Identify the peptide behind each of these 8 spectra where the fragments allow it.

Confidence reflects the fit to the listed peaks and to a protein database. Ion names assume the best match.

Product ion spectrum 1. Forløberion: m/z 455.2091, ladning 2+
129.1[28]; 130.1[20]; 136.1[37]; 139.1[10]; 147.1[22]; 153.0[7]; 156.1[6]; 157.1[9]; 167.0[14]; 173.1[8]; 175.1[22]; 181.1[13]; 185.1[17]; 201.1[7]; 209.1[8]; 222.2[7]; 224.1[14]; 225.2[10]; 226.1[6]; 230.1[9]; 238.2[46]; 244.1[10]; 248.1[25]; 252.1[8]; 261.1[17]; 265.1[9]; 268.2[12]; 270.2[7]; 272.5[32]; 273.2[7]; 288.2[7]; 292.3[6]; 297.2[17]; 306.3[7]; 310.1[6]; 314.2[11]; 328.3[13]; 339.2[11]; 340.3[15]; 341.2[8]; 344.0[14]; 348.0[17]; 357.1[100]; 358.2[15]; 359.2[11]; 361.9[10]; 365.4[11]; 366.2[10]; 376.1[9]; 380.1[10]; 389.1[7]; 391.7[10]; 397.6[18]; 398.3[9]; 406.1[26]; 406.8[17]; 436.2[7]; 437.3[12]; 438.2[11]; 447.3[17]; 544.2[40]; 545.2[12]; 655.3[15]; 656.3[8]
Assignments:
129.1 y1-H2O
147.1 y1
167.0 b2-H3PO4
230.1 y2-H2O
248.1 y2
265.1 b2
268.2 b3-H3PO4
272.5 y5^2
348.0 b3-H2O
376.1 y3
436.2 b5-H3PO4
447.3 y4
544.2 y5
545.2 y5 iso1
Proposed sequence: S(ph)PTPAQTK (possible); alternatively SPT(ph)PAQTK (possible)
The fragments leave the site open.
From protein: Zinc finger CCCH domain-containing protein 18 (Zc3h18, Q0P678) | Measured neutral mass: 908.404 Da

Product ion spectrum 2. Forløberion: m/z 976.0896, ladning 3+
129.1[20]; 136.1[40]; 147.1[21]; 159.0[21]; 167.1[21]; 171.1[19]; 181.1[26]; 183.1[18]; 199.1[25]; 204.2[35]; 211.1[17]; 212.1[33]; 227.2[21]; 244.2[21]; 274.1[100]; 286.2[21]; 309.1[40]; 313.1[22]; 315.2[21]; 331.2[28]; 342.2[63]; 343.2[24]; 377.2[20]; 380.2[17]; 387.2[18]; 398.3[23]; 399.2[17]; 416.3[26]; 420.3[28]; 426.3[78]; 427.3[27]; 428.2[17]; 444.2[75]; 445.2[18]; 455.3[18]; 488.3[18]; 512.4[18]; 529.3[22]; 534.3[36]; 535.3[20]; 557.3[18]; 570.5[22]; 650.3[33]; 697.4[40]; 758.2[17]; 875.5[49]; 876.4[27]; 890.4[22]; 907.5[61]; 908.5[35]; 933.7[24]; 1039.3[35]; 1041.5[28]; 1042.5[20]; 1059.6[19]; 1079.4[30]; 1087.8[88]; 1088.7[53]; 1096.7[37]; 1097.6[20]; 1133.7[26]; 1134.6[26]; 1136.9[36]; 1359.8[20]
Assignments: -
Proposed sequence: not identified
Measured neutral mass: 2925.247 Da

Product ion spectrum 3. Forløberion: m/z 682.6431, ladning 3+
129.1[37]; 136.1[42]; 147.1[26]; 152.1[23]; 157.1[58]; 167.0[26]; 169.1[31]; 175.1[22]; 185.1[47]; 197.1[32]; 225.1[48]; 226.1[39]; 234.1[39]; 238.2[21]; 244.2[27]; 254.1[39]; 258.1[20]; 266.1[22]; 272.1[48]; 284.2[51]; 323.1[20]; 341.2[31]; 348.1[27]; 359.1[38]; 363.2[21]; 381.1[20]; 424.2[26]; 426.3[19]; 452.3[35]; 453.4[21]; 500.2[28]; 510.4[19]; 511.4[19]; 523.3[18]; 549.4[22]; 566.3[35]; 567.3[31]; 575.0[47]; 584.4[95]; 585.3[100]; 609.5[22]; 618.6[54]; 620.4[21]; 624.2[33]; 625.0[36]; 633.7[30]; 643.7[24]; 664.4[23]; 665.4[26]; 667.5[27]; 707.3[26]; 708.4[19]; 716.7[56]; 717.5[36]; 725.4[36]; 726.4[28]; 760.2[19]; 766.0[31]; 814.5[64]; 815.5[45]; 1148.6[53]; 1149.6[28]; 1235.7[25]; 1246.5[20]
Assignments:
129.1 y1-H2O
147.1 y1
234.1 y2
238.2 b3-H2O
363.2 y3
500.2 y4
575.0 y10-H3PO4^2 or y9^2
624.2 y10^2
667.5 y11^2
707.3 y6-H2O
716.7 y12^2 or y13-H3PO4^2
725.4 y6
760.2 y14-H3PO4^2
1235.7 y11-H3PO4
1246.5 y10
Proposed sequence: GTPSSSPVSPQES(ph)PKHESK (confident)
Theoretical neutral mass: 2044.9103 Da | Precursor error: -1.4 ppm | Backbone bonds with an ion: 7 of 18 | From protein: Sorbin and SH3 domain-containing protein 1 (Sorbs1, Q62417) | Measured neutral mass: 2044.907 Da | Stretches of unproven order: G1-V8, P10-S13, P14-K15

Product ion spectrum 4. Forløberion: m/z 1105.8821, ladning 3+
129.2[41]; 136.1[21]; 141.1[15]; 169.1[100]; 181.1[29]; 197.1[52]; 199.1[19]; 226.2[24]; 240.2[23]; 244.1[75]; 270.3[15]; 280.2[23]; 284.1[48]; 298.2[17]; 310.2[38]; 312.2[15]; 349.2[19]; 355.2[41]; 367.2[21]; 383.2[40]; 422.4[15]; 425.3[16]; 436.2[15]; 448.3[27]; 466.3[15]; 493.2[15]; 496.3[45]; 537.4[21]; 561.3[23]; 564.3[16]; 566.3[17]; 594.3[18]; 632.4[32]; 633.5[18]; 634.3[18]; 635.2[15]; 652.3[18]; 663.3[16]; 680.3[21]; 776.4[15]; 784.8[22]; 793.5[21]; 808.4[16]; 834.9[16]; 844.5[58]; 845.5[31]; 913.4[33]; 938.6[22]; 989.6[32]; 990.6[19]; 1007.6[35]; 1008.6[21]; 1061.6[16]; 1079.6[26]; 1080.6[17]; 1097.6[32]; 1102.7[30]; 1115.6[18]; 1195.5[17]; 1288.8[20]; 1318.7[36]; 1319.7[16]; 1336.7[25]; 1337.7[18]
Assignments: -
Proposed sequence: none found
Measured neutral mass: 3314.624 Da

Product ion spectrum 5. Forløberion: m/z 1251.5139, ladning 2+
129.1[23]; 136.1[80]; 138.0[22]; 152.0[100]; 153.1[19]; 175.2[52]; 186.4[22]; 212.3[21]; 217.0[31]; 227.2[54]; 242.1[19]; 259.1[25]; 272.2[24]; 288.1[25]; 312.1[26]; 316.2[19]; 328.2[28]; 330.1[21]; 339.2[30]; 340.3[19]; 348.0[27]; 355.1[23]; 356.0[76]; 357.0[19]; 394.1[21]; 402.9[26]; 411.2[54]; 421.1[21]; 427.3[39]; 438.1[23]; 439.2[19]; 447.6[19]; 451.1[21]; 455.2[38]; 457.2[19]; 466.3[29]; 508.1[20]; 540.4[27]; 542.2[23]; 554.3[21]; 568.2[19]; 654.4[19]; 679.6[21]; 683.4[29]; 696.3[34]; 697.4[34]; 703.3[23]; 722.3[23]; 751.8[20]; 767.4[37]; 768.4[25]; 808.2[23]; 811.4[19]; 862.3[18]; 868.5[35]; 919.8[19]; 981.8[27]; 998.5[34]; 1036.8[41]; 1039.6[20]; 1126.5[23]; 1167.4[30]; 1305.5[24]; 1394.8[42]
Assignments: -
Proposed sequence: unassigned
Measured neutral mass: 2501.013 Da

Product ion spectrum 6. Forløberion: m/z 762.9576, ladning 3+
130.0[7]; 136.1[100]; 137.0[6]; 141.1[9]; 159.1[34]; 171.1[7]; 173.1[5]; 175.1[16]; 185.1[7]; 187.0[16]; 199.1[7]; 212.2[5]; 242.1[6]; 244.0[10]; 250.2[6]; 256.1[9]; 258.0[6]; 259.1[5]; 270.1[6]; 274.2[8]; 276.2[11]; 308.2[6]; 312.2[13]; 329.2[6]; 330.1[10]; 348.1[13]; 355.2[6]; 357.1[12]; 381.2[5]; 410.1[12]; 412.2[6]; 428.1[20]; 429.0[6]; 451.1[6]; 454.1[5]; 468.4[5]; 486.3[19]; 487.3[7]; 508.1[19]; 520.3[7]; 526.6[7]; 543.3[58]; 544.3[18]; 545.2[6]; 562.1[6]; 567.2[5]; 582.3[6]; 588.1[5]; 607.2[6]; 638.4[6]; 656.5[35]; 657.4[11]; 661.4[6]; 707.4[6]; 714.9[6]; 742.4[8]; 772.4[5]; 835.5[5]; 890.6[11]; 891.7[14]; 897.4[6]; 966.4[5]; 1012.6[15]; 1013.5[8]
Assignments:
159.1 a2
175.1 y1
187.0 b2
244.0 y4^2
256.1 b3-H2O
274.2 b3
276.2 y2
454.1 b5-H3PO4
468.4 y4-H2O
486.3 y4
487.3 y4 iso1
543.3 y5
544.3 y5 iso1
656.5 y6
657.4 y6 iso1
1012.6 y10-H3PO4
1013.5 y10-H3PO4 iso1
Proposed sequence: SVST(ph)PSDAGS(ph)QDS(ph)GDLGPLTR (possible); alternatively SVST(ph)PS(ph)DAGSQDS(ph)GDLGPLTR (unlikely); alternatively SVSTPS(ph)DAGS(ph)QDS(ph)GDLGPLTR (unlikely)
The fragments leave the site open.
From protein: Cytoplasmic dynein 1 intermediate chain 1 (Dync1i1, O88485) | Measured neutral mass: 2285.851 Da

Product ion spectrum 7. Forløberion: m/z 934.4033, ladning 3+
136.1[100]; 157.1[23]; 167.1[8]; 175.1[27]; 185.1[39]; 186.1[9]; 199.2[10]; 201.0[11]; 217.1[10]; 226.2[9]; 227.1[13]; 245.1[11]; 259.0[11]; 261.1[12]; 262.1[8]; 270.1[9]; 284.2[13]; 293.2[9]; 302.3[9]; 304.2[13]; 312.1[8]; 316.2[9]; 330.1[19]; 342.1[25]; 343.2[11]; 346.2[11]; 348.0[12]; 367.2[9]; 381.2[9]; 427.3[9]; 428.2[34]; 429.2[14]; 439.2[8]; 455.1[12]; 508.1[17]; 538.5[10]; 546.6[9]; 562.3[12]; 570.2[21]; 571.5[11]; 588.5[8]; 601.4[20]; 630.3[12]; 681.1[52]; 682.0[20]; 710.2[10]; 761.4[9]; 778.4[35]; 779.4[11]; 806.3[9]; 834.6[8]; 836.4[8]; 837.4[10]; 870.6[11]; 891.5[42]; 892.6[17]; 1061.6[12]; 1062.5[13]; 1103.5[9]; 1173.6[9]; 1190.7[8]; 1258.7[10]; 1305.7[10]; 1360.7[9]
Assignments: -
Proposed sequence: unassigned
Measured neutral mass: 2800.188 Da

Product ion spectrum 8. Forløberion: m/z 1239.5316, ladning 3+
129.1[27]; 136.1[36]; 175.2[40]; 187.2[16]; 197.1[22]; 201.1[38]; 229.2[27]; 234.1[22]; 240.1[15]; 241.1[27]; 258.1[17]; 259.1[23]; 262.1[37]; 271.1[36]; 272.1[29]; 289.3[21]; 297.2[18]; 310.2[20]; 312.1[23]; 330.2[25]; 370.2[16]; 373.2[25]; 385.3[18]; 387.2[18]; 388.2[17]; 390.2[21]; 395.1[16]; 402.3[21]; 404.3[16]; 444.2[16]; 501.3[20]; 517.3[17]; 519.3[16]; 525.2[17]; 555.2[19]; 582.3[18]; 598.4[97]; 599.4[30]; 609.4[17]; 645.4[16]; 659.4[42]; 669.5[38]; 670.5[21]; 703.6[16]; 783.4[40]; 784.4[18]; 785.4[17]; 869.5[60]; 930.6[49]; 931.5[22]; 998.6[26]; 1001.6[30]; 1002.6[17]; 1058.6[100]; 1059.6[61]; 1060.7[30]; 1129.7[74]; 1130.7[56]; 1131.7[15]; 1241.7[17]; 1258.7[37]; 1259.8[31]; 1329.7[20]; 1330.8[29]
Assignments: -
Proposed sequence: no reliable match
Measured neutral mass: 3715.573 Da

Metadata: This sample is of Mus musculus origin. The measurements were made on Orbitrap Fusion Lumos. MS2 resolution: low (0.5 m/z tolerance).